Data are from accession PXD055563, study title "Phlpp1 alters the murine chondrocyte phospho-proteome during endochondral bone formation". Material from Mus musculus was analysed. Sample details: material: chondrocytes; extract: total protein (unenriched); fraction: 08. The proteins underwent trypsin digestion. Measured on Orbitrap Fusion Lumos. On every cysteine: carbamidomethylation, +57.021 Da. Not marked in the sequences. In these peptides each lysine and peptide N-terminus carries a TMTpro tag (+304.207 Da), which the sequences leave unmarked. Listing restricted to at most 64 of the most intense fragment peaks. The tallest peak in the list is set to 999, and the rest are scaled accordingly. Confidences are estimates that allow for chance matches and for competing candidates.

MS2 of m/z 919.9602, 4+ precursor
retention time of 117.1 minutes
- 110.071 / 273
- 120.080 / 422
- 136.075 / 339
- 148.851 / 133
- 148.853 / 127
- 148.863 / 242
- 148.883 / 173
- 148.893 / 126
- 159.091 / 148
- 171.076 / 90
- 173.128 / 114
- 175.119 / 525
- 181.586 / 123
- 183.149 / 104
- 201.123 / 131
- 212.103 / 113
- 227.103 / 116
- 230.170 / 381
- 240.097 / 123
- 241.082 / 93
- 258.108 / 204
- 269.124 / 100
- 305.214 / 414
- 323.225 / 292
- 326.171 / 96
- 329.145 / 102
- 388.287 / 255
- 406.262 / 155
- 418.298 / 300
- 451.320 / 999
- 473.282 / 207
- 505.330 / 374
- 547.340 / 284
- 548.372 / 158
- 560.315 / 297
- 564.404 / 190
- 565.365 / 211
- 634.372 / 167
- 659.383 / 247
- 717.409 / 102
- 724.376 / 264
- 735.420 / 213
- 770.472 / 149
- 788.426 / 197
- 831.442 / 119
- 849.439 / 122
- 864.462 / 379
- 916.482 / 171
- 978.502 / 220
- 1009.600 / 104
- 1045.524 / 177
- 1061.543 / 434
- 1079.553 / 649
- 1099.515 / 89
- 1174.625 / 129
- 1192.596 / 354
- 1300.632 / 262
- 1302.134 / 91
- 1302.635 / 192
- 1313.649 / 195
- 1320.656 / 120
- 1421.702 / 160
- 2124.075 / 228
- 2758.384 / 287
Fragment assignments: 175.119 y(1) +R, 473.282 y(4) +GLQ, 560.315 y(5) +S, 659.383 y(6) +V, 788.426 y(7) +E, 916.482 y(8) +Q, 1045.524 y(9) +E, 1192.596 y(10) +F, 1320.656 y(11) +Q, 1421.702 y(12) +T, 418.298 b(1) +L, 547.340 b(2) +E, 634.372 b(3) +S, 735.420 b(4) +T, 864.462 b(5) +E, 978.502 b(6) +N, 1079.553 b(7) +T, 1302.635 y(11)-H2O, 717.409 b(4)-H2O, 1061.543 b(7)-H2O, 1174.625 b(8)-H2O, 173.128 internal-SI-CO, 201.123 internal-SI, 240.097 internal-QE-H2O, 258.108 internal-QE, 329.145 internal-QEA, 120.080 imm F, 305.214 intact tag
Rank 1: LESTENTLQEATSSISLM[Oxidation]TQFEQEVSGLQR
Estimated probability: 0.99
Could also be: none
Chemical formula: C148[13C]7H255N39[15N]2O59S | Calculated mass: 3675.8110 Da | Mass error: +0.2 ppm | Share of listed intensity explained: 49% | Cleavages seen: 17 of 29 | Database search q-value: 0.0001 | Protein's organism: Mus musculus | Measured neutral mass: 3675.812 Da | Residues whose order the peaks leave open: L8-M18, G27-Q29